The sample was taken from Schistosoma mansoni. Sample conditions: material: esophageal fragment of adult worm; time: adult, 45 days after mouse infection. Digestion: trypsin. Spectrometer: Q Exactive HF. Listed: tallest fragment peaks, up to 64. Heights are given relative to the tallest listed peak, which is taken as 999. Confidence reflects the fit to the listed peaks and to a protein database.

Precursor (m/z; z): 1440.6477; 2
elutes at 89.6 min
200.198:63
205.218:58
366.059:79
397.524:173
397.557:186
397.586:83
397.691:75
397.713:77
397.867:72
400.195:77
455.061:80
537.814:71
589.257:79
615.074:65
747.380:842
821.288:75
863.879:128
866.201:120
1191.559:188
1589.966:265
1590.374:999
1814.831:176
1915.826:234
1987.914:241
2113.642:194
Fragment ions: 747.38 -> y6, 1191.56 -> y10, 1987.91 -> y16
Sequences that fit:
1) ISSDEFLTAWNDYFLSEDPQSPYR | tentative